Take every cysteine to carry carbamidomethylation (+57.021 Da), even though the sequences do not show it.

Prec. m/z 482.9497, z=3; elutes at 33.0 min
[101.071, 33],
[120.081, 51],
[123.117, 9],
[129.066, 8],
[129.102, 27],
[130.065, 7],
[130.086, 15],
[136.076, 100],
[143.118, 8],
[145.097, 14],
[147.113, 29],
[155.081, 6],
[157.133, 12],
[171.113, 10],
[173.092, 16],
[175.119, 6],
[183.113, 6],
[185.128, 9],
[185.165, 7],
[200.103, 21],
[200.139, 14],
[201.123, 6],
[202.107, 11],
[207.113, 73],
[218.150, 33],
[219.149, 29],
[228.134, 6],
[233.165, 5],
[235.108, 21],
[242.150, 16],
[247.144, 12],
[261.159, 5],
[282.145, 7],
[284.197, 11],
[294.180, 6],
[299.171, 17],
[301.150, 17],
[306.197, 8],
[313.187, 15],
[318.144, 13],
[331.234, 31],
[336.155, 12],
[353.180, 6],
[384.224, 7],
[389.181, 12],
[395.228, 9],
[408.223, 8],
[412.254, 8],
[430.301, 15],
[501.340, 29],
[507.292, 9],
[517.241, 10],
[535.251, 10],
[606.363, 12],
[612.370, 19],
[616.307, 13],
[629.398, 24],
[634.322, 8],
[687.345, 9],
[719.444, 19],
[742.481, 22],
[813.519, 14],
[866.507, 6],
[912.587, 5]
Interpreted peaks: y1 147.113, y2 218.150, y3 331.234, y4 430.301, y5 501.340, y6 629.398, y7 742.481, y8 813.519, y9 912.587, b2 235.108, b3 336.155, b5 535.251, b6 634.322, y1-H2O 129.102, y1-NH3 130.086, y2-H2O 200.139, y2-NH3 201.123, y6-NH3 612.370, b3-H2O 318.144, b4-H2O 389.181, b5-H2O 517.241, b6-H2O 616.307, b7-H2O 687.345, a2 207.113, internal VA-CO 143.118, internal TA-CO 145.097, internal TA-H2O 155.081, internal AL-CO 157.133, internal VA 171.113, internal TA 173.092, internal AL 185.128, internal AQ 200.103, internal QV 228.134, internal LQ 242.150, internal VAL 284.197, internal AQV 299.171, internal TAQ 301.150, internal ALQ 313.187, internal ALQA 384.224, internal QVAL 412.254, imm(Q) 101.071, imm(Y) 136.076
Candidate: AYTAQVALQAVLAK
Match probability: 99%
Mods: none | Molecular formula: C66H111N17O19 | Theoretical neutral mass: 1445.8242 Da | Precursor error: +2.1 ppm | Explained intensity: 76% | Bond coverage: 11 of 13 | Order not fixed by the main ion series: A1-Y2, A4-Q5

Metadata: Enzyme: trypsin. The spectra come from Q Exactive, and fragmentation was by HCD.